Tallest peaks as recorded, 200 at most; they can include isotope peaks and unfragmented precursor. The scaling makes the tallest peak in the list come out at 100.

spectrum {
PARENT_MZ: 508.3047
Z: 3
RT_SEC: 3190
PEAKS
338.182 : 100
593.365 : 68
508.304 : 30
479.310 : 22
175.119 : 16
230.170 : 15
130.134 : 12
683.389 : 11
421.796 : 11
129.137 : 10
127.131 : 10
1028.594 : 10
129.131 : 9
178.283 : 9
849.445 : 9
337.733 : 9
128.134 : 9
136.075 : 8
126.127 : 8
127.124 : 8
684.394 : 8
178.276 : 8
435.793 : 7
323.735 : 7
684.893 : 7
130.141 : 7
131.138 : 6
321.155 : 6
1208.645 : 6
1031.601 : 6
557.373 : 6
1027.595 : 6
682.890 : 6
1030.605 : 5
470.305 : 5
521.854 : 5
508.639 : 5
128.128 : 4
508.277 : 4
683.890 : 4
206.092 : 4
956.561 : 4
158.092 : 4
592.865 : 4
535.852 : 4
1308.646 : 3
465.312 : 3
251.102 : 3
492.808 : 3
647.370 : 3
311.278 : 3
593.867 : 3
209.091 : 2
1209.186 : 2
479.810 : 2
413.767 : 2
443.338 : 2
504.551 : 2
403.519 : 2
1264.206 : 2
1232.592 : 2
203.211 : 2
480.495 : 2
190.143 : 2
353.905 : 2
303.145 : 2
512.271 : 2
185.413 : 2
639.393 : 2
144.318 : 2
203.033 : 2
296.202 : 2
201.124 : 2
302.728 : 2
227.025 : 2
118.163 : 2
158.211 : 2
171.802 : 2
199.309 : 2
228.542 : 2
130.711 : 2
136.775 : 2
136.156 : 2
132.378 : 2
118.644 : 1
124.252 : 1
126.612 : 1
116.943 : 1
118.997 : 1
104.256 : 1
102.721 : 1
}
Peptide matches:
1) [+229.1629]-SK[+229.1629]PVSIDYR [very strong]
Modified residues: a TMT 6/10/11-plex tag on the N-terminus and a TMT 6/10/11-plex tag on K2
Elemental formula: C63[13C]8H117N15[15N]2O19
Theoretical neutral mass: 1521.8921 Da
Error: +0.1 ppm
Explained intensity: 65%
Cleavages seen: 6 of 8
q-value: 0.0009
Labelled peaks: y1 at 175.119; y2 at 338.182; y7 at 849.445; b2(2+) at 337.733; b4(2+) at 435.793; b5(2+) at 479.310; b6(2+) at 535.852; b7(2+) at 593.365; y1-NH3 at 158.092; y2-NH3 at 321.155; b5-H2O(2+) at 470.305; p(3+) at 508.304; int. SI at 201.124; int. PVSID at 512.271; imm Y at 136.075; cleaved tag at 230.170; reporter at 126.127; reporter at 127.124; reporter at 127.131; reporter at 128.128; reporter at 128.134; reporter at 129.131; reporter at 129.137; reporter at 130.134; reporter at 130.141; reporter at 131.138; b5(2+) isotope at 479.810; p(3+) isotope at 508.639; b7(2+) isotope at 593.867

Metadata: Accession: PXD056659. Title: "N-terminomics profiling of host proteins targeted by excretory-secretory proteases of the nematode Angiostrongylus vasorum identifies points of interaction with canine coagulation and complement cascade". The study covers Canis lupus familiaris and Angiostrongylus vasorum. Experimental condition: material: plasma (citrate); health: healthy; tmt channels: Angiostrongylus vasorum ESP-treated and PBS control, 5 dogs each; extract: post-polymer N-terminal peptides (TAILS). The digesting enzyme was trypsin. Mass spectrometer Orbitrap Fusion Lumos, fragmentation HCD.